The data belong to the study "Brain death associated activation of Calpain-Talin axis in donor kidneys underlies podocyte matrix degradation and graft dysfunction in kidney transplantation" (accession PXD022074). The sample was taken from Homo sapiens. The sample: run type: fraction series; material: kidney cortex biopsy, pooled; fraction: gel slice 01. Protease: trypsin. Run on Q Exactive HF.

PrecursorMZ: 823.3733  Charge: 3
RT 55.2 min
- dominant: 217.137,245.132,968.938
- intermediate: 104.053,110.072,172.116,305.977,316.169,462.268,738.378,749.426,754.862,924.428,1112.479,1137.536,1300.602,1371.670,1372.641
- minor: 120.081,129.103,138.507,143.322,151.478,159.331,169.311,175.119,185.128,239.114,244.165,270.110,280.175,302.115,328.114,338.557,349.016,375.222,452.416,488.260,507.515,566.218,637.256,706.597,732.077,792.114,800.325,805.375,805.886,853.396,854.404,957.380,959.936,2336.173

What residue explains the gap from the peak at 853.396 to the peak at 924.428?
The residue mass of alanine (A) is 71.037, which matches the gap of 71.032.

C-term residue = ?
R, that is, arginine.

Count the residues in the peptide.
Its length is 22 residues.

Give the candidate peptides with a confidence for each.
MIATDPDDTHAYNVADFESLSR
Est. probability: 99%

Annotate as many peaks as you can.
| m/z | ion |
|---|---|
| 104.053 | imm. M |
| 110.072 | imm. H |
| 120.081 | imm. F |
| 175.119 | y1 |
| 185.128 | int(IA) |
| 217.137 | a2 |
| 239.114 | int(TH) |
| 245.132 | b2 |
| 316.169 | b3 |
| 328.114 | int(DPD) |
| 462.268 | y4 |
| 566.218 | int(PDDTH) |
| 637.256 | int(PDDTHA) |
| 738.378 | y6 |
| 754.862 | y13²⁺ |
| 805.375 | y14²⁺ |
| 853.396 | y7 |
| 924.428 | y8 |
| 959.936 | y17-H2O²⁺ |
| 968.938 | y17²⁺ |
| 1112.479 | y20²⁺ |
| 1137.536 | y10 |
| 1300.602 | y11 |
| 1371.670 | y12 |

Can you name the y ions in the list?
y1, y4, y6, y7, y8, y10, y11, y12, y13, y14, y17 and y20.

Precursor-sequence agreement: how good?
Error +0.8 ppm vs. calculated m/z 823.3727.

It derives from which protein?
Collagen alpha-1(XII) chain (COL12A1, Q99715), residues 1345 to 1366.